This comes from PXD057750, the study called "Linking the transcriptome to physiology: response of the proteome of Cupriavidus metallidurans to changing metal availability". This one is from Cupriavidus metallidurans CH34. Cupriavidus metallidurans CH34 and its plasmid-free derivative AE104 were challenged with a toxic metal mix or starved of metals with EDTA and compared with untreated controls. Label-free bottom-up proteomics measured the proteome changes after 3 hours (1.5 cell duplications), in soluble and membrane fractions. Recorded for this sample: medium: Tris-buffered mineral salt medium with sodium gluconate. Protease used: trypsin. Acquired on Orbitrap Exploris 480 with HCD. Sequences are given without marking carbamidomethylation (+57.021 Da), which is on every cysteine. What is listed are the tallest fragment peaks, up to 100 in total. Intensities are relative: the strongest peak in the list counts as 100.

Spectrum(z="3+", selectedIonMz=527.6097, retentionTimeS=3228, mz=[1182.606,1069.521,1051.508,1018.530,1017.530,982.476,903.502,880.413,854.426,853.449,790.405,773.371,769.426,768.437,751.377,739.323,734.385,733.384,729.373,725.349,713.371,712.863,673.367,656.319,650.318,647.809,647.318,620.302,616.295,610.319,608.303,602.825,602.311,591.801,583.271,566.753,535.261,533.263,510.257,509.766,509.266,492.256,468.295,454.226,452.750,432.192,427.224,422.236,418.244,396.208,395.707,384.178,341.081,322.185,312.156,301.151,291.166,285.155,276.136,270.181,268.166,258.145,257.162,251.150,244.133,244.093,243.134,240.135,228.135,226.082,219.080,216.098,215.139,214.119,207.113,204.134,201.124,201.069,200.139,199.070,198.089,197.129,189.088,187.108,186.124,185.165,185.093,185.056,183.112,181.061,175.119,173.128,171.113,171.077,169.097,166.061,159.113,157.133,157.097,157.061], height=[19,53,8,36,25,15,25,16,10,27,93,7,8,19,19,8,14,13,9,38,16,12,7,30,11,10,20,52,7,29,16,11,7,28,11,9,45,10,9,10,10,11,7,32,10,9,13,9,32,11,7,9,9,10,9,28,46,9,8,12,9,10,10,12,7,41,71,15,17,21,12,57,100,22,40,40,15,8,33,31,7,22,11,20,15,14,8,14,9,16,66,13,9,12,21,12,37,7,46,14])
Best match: GVIEISEKDGVYSGK
Conf.: 99%
Alternatives: none
Mods: none
Formula: C69H113N17O25
Theoretical neutral mass: 1579.8094 Da
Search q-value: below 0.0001
Organism: Cupriavidus metallidurans
Order taken from the database: G1-V2, G10-V11, G14-K15
What each peak is: y2 +GK = 204.134, y3 +S = 291.166, y4 +Y = 454.226, y6 +GV = 610.319, y7 +D = 725.349, y8 +K = 853.449, y8(2+) = 427.224, y9 +E = 982.476, y10 +S = 1069.521, y10(2+) = 535.261, y11 +I = 1182.606, y11(2+) = 591.801, y12(2+) +E = 656.319, y13(2+) +I = 712.863, b2 +GV = 157.097, b3 +I = 270.181, y2-H2O = 186.124, y2-NH3 = 187.108, y10-H2O = 1051.508, y12-H2O(2+) = 647.318, y12-NH3(2+) = 647.809, int. KDG = 301.151
Probably co-isolated: NEMSVNIGISDKDR/3 at m/z 526.59, with y1 = 175.119, b2 = 244.093, y3 = 418.244, y4 = 533.263, y5 = 620.302, y6 = 733.384, y7 = 790.405, y9 = 1017.530